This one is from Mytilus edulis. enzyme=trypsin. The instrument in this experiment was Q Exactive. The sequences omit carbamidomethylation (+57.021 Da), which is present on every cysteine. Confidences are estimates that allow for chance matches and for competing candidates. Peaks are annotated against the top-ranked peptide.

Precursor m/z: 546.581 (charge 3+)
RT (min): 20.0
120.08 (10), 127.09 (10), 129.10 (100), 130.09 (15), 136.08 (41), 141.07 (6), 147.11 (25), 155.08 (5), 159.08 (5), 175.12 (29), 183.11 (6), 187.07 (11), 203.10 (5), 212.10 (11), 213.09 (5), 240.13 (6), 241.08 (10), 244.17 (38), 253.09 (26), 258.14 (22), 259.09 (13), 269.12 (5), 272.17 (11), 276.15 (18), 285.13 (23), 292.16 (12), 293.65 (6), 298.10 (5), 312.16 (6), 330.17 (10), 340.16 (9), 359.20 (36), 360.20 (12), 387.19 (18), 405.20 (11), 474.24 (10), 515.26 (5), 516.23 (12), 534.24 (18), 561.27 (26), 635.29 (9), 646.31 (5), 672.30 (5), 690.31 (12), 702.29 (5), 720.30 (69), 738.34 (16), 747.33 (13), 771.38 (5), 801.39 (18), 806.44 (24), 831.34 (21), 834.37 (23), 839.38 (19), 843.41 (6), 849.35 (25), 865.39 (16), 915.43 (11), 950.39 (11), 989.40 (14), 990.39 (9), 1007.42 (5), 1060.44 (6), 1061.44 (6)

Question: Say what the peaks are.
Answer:
147.11,y1 +K
276.15,y2 +E
405.20,y3 +E
203.10,y3^2+
534.24,y4 +E
720.30,y6 +GE
849.35,y7 +E
950.39,y8 +T
1007.42,y9 +G
292.16,b2 +YK
129.10,y1-18
130.09,y1-17
258.14,y2-18
387.19,y3-18
516.23,y4-18
702.29,y6-18
831.34,y7-18
989.40,y9-18
990.39,y9-17
1060.44,y10-18
1061.44,y10-17
771.38,b8-18
269.12,internal-GPN
340.16,internal-GPNA
136.08,imm. Y

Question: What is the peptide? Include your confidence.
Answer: YKGPNAGTEGEEEEK
Estimated probability: 0.99